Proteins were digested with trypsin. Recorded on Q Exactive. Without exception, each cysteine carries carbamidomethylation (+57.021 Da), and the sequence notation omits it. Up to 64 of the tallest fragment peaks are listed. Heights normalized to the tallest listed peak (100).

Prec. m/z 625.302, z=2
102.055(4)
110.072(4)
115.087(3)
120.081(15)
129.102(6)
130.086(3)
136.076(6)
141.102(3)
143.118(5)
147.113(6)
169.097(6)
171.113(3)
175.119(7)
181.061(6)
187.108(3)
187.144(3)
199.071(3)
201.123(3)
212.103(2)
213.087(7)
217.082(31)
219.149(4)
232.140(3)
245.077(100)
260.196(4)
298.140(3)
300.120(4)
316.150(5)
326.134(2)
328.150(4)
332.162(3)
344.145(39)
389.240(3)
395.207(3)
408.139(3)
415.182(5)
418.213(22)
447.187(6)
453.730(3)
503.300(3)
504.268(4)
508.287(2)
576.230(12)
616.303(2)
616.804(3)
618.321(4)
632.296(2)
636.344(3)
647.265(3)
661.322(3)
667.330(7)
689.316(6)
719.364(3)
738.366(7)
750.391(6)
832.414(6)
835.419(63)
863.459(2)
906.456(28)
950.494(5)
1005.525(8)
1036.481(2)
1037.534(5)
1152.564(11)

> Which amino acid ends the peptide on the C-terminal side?
The residue is lysine (K).

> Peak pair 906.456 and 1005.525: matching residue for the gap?
Measured gap 99.069 versus residue mass 99.068: a match to valine (V).

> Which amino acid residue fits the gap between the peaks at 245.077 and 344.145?
The two peaks differ by 99.068; this matches valine (V), residue mass 99.068.

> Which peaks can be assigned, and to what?
147.11 = y1+; 260.20 = y2+; 389.24 = y3+; 504.27 = y4+; 667.33 = y5+; 738.37 = y6+; 835.42 = y7+; 418.21 = y7++; 906.46 = y8+; 453.73 = y8++; 1005.53 = y9+; 245.08 = b2+; 344.15 = b3+; 415.18 = b4+; 129.10 = y1-H2O+; 130.09 = y1-NH3+; 326.13 = b3-H2O+; 217.08 = a2+; 316.15 = a3+; 141.10 = internal AP-CO; 143.12 = internal VA-CO; 169.10 = internal AP; 171.11 = internal VA; 332.16 = internal PAY; 408.14 = internal YDE; 447.19 = internal PAYD; 576.23 = internal PAYDE; 689.32 = internal PAYDEI; 102.06 = imm(E); 136.08 = imm(Y)

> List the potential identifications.
DEVAPAYDEIK
ID confidence: confident